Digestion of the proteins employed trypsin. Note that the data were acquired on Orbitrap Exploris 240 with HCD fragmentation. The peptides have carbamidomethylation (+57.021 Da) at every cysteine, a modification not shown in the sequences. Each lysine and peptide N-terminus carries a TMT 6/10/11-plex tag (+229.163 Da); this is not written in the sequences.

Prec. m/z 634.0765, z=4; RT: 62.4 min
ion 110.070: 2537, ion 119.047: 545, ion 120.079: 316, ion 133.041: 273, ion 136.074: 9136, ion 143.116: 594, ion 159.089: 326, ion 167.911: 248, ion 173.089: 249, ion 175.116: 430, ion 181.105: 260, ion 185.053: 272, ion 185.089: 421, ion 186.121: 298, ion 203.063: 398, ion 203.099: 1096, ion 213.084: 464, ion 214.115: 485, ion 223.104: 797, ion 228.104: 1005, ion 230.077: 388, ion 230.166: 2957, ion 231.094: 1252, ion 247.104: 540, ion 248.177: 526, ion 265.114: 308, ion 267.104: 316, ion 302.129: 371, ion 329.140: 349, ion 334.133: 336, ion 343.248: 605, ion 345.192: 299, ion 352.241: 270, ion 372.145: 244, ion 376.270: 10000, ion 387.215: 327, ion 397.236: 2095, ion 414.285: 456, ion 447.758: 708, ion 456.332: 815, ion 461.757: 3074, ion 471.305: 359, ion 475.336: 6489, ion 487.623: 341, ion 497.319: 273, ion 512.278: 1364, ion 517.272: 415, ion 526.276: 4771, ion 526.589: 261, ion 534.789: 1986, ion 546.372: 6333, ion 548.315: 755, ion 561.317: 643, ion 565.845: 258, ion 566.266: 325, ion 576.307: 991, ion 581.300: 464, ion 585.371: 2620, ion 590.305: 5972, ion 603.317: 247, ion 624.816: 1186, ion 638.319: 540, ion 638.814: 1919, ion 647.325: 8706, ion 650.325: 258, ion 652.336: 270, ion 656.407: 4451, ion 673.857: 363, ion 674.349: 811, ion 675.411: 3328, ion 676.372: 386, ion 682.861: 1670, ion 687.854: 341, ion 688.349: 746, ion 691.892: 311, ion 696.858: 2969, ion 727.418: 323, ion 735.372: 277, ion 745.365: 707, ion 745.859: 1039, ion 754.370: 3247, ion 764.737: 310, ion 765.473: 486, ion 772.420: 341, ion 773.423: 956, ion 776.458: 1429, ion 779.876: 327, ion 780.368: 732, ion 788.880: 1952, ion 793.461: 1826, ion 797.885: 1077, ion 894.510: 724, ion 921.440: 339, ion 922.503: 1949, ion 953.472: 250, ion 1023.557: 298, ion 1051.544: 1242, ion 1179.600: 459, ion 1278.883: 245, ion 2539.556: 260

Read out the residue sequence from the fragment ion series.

Charge 4+ and m/z 634.0765 put the neutral mass of the precursor at 2532.277 Da.

y series, C-terminal residue first, counted from water plus a proton (19.018):
y1 376.270: +357.252 = K(+229.16)
y2 475.336: +99.066 = V
y3 546.372: +71.036 = A
y4 675.411: +129.039 = E
y5 776.458: +101.047 = T
Step from the last y ion to MH+: 1756.83 = a stretch of undetermined residues

For the b series, read from the N-terminus and start from a proton (1.007):
b1 343.248: +342.241 = L/I with the terminal +229.16
b2 456.332: +113.084 = L/I
b3 585.371: +129.039 = E
b4 656.407: +71.036 = A
b5 793.461: +137.054 = H
b6 922.503: +129.042 = E
b7 1051.544: +129.041 = E
b8 1179.600: +128.056 = Q

Between the cleavages of b 1179.600 and y 776.458, by the precursor mass: 578.23 = a stretch of undetermined residues

These steps get as far as LLEAHEEQ<gap 578.23>TEAVK, leaving the gaps open. Mass does not tell L from I, so L stands for either.

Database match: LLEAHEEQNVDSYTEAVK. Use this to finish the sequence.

NVDSY accounts for the 578.23 gap (calc. 578.234).
Peptide mass: 2532.311 Da (calculated).

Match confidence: 0.99
Assignments: y1 376.270 | y2 475.336 | y3 546.372 | y4 675.411 | y5 776.458 | b1 343.248 | b2 456.332 | b3 585.371 | b4 656.407 | b5 793.461 | b5^2 397.236 | b6 922.503 | b6^2 461.757 | b7 1051.544 | b7^2 526.276 | b8 1179.600 | b8^2 590.305 | b9^2 647.325 | b10^2 696.858 | b11^2 754.370 | b12^2 797.885 | b7-H2O^2 517.272 | b8-H2O^2 581.300 | b9-H2O^2 638.319 | b9-NH3^2 638.814 | b10-H2O^2 687.854 | b10-NH3^2 688.349 | b11-H2O^2 745.365 | b11-NH3^2 745.859 | b12-H2O^2 788.880 | a5 765.473 | a6 894.510 | a7 1023.557 | DS-H2O internal 185.053 | NV-CO internal 186.121 | DS internal 203.063 | TE-CO internal 203.099 | TE-H2O internal 213.084 | NV internal 214.115 | TE internal 231.094 | YT-H2O internal 247.104 | YT internal 265.114 | HE internal 267.104 | VDS internal 302.129 | NVD internal 329.140 | EQN internal 372.145 | imm. H 110.070 | imm. Y 136.074 | tag ion 230.166